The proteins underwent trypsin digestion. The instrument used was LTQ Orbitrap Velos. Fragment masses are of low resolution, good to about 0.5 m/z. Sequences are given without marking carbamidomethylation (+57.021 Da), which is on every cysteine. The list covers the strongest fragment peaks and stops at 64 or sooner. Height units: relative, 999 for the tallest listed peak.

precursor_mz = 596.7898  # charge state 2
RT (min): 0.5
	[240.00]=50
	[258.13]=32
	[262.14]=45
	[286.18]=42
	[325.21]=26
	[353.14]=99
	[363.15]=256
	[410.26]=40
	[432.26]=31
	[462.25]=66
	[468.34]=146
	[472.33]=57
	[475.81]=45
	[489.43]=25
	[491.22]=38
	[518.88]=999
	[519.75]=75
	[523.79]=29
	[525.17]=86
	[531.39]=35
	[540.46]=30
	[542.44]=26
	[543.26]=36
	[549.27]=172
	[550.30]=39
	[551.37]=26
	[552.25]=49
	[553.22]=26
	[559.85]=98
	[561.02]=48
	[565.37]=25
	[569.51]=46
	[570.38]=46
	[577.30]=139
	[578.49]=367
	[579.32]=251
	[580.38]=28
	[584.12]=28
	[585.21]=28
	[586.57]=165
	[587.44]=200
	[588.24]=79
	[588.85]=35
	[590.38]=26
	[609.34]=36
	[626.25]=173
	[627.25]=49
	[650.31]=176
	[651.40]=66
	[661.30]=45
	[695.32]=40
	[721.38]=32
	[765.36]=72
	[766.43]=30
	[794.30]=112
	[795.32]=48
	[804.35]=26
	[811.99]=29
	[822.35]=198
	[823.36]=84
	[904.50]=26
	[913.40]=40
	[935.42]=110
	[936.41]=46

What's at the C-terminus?
It is arginine (R).

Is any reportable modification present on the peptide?
None.

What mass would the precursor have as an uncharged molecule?
1191.565 Da, i.e. (m/z − 1.00728) × 2.

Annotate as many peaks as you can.
262.14 -> y2 +SR, 363.15 -> y3 +T, 462.25 -> y4 +V, 549.27 -> y5 +S, 650.31 -> y6 +T, 765.36 -> y7 +D, 822.35 -> y8 +G, 935.42 -> y9 +L, 468.34 -> y9^2, 258.13 -> b2 +EQ, 543.26 -> b5 +LGD, 804.35 -> y8-18, 240.00 -> b2-18, 353.14 -> b3-18, 410.26 -> b4-18, 525.17 -> b5-18, 626.25 -> b6-18, 913.40 -> b9-18, 550.30 -> y5 M+1, 651.40 -> y6 M+1, 766.43 -> y7 M+1, 823.36 -> y8 M+1, 936.41 -> y9 M+1

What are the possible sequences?
EQLGDTSVTSR
Chance of being right: 0.99
Could also be: none